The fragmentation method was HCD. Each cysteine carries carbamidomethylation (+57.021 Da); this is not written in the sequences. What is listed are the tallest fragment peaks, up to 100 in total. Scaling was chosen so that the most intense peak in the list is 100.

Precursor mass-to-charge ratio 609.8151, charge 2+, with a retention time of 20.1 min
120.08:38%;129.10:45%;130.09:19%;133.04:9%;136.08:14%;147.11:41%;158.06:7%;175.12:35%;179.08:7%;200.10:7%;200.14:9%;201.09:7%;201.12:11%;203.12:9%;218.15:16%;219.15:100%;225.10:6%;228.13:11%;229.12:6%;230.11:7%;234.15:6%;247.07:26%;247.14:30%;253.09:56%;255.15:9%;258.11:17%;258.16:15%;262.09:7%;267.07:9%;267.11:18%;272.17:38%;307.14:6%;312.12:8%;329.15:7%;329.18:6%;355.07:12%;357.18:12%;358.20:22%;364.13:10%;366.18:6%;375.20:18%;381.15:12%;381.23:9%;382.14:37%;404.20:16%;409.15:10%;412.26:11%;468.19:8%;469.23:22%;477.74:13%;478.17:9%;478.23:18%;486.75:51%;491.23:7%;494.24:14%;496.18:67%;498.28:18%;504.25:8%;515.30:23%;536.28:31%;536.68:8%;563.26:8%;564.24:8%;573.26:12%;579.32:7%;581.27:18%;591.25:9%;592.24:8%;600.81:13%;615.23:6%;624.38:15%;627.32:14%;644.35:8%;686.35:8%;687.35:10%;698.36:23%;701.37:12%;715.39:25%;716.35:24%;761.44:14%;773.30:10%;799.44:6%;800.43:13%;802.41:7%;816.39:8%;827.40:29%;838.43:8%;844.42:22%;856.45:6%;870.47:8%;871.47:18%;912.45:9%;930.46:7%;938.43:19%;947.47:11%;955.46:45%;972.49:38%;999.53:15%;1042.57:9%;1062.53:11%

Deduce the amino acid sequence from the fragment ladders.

Since the precursor at m/z 609.8151 has charge 2+, its neutral mass is 1217.616 Da.

y ions read from the C-terminal end; the starting point is water plus a proton (19.018):
y1 175.12: +156.10 = R
y2 272.17: +97.05 = P
y4 515.30: +243.13 = possibly D + K, or R + S
y5 644.35: +129.05 = E
y6 715.39: +71.04 = A
y7 844.42: +129.03 = E
y8 972.49: +128.07 = Q
Delta mass, final y ion to intact peptide (MH+): 246.13 = possibly F + V

b series | from N-terminus | start H+ (1.007):
b2 247.14: +246.13 = possibly F + V
b3 375.20: +128.06 = Q
b4 504.25: +129.05 = E
b? 947.47: +443.22 = residues left unassigned
Between the last b ion and the whole peptide (MH+ - H2O): 253.14 = possibly P + R

These steps get as far as (246.13 Da)QEAE(243.13 Da)PR, leaving the gaps open.

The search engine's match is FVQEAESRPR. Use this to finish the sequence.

246.13 Da is FV, whose residues add up to 246.137.
243.13 Da is SR, whose residues add up to 243.133.
The whole peptide comes to 1217.615 Da, against 1217.616 measured.

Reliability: secure
Peak annotations:
- 120.08: Imm-F
- 175.12: y1
- 200.14: internal VQ-CO
- 201.09: internal EA
- 219.15: a2
- 228.13: internal VQ
- 230.11: internal QE-CO
- 247.14: b2
- 255.15: y2-NH3
- 258.11: internal QE
- 272.17: y2
- 329.15: internal QEA
- 357.18: internal VQE
- 358.20: y6^2
- 375.20: b3
- 477.74: y8-H2O^2
- 478.23: y8-NH3^2
- 486.75: y8^2
- 498.28: y4-NH3
- 504.25: b4
- 515.30: y4
- 536.28: y9^2
- 600.81: parent-H2O^2
- 627.32: y5-NH3
- 644.35: y5
- 698.36: y6-NH3
- 715.39: y6
- 827.40: y7-NH3
- 844.42: y7
- 947.47: b8
- 955.46: y8-NH3
- 972.49: y8